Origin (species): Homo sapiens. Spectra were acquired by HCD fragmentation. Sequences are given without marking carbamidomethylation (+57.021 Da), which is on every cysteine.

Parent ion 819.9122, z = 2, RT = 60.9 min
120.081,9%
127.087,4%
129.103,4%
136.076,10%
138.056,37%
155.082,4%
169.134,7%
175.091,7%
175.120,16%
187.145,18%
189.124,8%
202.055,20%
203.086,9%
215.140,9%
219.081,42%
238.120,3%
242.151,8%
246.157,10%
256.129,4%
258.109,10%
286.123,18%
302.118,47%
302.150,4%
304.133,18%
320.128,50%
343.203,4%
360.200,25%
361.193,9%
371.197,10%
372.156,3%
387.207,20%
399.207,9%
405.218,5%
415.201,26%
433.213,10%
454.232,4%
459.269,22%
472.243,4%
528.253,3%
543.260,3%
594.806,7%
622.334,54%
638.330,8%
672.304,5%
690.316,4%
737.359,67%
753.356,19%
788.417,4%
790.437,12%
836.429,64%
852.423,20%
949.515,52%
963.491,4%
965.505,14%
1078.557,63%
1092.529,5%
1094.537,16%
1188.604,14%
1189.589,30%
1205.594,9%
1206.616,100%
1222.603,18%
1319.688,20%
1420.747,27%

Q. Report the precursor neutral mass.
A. The calculation (m/z − 1.00728) × 2 returns 1637.810 Da.

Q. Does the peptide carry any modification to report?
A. Yes, record oxidation on M2.

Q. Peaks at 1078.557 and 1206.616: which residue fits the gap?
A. The interval measures 128.059 and matches glutamine (Q), residue mass 128.059.

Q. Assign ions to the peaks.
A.
imm(Y) 136.076
b2-CH4SO 155.082
y1 175.120
int TI-CO 187.145
int TI 215.140
b2 219.081
int IQ 242.151
y2 246.157
b3-CH4SO 256.129
int QE 258.109
b3-H2O 302.118
b3 320.128
y3 360.200
int IQE 371.197
a4 405.218
b4-H2O 415.201
b4 433.213
y4 459.269
int TIQE 472.243
b5-H2O 543.260
y10-H2O++ 594.806
y5 622.334
b6-H2O 672.304
b6 690.316
y6 737.359
y7 836.429
y8 949.515
y9 1078.557
y10-H2O 1188.604
y10-NH3 1189.589
y10 1206.616
y12 1420.747

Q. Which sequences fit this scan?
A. AM[+15.9949]TIQELVDYVNAR 99%

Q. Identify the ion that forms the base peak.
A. m/z 1206.616 represents y10, namely the last 10 residues (QELVDYVNAR), charge 1+.

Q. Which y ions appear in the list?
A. y1, y2, y3, y4, y5, y6, y7, y8, y9, y10 and y12.

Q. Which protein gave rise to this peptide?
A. Tyrosine-protein phosphatase non-receptor type 9 (PTPN9, P43378), residues 285 to 298.